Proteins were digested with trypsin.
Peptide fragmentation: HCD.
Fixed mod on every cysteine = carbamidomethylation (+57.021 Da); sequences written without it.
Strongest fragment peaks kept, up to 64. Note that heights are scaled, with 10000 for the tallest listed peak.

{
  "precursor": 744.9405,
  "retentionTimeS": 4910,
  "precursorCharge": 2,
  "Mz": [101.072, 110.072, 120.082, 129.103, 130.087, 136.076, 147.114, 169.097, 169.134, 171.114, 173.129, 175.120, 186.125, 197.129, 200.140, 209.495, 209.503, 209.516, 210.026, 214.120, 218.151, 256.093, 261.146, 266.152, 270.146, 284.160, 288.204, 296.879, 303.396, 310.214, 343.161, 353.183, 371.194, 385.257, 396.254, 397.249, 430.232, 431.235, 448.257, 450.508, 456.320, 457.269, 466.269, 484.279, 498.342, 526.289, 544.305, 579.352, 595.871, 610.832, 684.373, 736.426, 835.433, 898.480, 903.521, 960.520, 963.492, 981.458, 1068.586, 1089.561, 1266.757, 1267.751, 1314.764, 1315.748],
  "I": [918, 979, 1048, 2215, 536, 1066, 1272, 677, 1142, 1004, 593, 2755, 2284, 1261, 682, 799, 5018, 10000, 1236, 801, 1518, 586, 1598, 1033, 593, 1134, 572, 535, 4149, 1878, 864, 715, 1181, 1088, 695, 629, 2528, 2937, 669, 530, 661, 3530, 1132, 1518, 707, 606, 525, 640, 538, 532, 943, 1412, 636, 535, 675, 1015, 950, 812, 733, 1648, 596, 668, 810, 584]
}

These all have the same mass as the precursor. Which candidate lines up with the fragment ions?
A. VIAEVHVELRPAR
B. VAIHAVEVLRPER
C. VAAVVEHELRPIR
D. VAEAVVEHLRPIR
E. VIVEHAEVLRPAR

Answer: D
Matched b and y ions by option: 2 for A, 3 for B, 6 for C, 8 for D and 2 for E.

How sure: 99%
What each peak is: 175.120 -> y1; 288.204 -> y2; 385.257 -> y3; 396.254 -> y6^2+; 171.114 -> b2; 371.194 -> b4; 835.433 -> b8; 1314.764 -> b12; 903.521 -> y7-NH3; 353.183 -> b4-H2O; 544.305 -> b10-NH3^2+; 736.426 -> precursor-NH3^2+; 110.072 -> H immonium